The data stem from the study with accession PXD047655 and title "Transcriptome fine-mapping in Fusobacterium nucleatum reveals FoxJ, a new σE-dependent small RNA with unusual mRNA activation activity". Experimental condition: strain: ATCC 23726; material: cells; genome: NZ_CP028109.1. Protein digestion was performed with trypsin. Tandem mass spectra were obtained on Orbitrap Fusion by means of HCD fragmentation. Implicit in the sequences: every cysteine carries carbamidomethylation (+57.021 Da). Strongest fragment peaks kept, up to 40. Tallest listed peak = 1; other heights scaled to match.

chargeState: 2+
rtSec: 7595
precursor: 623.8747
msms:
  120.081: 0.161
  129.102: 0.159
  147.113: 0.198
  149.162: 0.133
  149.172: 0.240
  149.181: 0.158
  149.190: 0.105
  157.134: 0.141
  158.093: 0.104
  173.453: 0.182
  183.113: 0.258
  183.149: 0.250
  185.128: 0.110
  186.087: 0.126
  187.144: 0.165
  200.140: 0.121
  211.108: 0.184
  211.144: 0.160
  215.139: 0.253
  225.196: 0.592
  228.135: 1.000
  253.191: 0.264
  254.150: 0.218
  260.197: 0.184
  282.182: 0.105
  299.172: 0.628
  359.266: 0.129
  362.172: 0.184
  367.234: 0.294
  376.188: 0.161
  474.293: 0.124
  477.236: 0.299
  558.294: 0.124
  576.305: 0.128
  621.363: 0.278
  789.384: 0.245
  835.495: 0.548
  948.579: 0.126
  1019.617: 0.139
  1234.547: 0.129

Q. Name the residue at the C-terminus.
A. The residue is lysine (K).

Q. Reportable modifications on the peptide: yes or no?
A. Nope.

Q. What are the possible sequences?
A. LNAITIFDVLK
Assignment confidence: almost certain, 99%
Close rivals: none close

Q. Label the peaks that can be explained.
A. b2+ at 228.14; b3+ at 299.17; y7+ at 835.50; int TIFD at 477.24; y5+ at 621.36; int IT at 215.14; y1+ at 147.11; b2-NH3+ at 211.11; y2+ at 260.20; int FDV at 362.17; int IT-CO at 187.14; imm(F) at 120.08; int IFD at 376.19; y1-H2O+ at 129.10; int AI-CO at 157.13; y9+ at 1019.62; y3+ at 359.27; int NA at 186.09; y8+ at 948.58; y4+ at 474.29; a2+ at 200.14; int AI at 185.13; int NA-CO at 158.09

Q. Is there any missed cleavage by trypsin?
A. No missed cleavages.

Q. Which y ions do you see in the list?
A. y1, y2, y3, y4, y5, y7, y8 and y9.